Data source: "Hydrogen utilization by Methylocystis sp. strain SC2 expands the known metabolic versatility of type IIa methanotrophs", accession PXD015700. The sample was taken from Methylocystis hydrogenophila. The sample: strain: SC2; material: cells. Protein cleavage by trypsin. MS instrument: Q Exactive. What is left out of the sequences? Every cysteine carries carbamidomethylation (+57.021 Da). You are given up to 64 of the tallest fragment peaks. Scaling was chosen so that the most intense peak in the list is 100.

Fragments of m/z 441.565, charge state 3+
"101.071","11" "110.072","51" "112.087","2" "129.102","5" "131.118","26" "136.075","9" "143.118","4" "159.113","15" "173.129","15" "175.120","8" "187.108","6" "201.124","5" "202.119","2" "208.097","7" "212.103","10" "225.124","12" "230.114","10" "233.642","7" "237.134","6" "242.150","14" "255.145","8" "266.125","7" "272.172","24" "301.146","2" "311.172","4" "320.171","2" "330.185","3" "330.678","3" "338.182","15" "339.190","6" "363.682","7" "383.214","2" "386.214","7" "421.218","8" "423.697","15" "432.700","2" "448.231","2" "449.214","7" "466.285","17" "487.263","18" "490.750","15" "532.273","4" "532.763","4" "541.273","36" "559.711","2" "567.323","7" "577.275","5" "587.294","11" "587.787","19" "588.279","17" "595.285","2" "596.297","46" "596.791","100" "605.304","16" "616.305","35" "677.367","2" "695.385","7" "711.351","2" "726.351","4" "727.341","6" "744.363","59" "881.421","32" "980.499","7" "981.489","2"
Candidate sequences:
* IQTVHQETNPR - 0.99
Calculated mass: 1321.6739 Da
Bonds covered: 10 of 10
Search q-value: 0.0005
Interpreted peaks:
ion	m/z
immonium Q	101.07
immonium H	110.07
immonium R-NH3	112.09
int TV-CO	173.13
y1	175.12
int TV	201.12
int QT-CO	202.12
int NP	212.10
b2-NH3	225.12
int QT	230.11
int VH	237.13
b2	242.15
y2-NH3	255.15
int HQ	266.13
y2	272.17
int TVH-H2O	320.17
int TVH	338.18
y6-H2O^2+	363.68
y3	386.21
y7-NH3^2+	432.70
y4	487.26
y8^2+	490.75
y9-H2O^2+	532.27
y9-NH3^2+	532.76
y9^2+	541.27
y10-H2O^2+	596.30
y10-NH3^2+	596.79
y10^2+	605.30
y5	616.31
y6-H2O	726.35
y6-NH3	727.34
y6	744.36
y7	881.42
y8	980.50